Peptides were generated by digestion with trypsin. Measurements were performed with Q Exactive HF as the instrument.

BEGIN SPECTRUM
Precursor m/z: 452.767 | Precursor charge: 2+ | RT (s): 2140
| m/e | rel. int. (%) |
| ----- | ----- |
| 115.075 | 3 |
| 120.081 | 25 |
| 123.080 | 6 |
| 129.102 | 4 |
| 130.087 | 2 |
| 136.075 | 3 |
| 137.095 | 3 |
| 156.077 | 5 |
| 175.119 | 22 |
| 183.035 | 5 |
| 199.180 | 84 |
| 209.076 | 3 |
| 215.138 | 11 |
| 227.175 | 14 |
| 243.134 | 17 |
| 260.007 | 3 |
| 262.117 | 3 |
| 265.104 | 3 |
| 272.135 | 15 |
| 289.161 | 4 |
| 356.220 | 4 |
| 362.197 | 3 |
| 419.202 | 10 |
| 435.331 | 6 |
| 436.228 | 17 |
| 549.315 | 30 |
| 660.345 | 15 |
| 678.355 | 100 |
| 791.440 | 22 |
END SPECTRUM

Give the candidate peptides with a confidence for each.
IIELFNR (secure, 99%)

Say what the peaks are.
m/z 175.119: y1
m/z 289.161: y2
m/z 436.228: y3
m/z 549.315: y4
m/z 678.355: y5
m/z 791.440: y6
m/z 227.175: b2
m/z 356.220: b3
m/z 272.135: y2-NH3
m/z 419.202: y3-NH3
m/z 660.345: y5-H2O
m/z 199.180: a2
m/z 215.138: internal IE-CO
m/z 243.134: internal IE
m/z 262.117: internal FN
m/z 120.081: Imm-F

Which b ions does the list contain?
b2 and b3.

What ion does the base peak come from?
m/z 678.355 represents y5, namely the last 5 residues (ELFNR), charge 1+.

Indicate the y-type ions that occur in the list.
y1, y2, y3, y4, y5 and y6.

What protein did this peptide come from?
Partial alanyl-tRNA synthetase matches COOH terminus (PF0086, Q8U4J9), residues 144 to 150.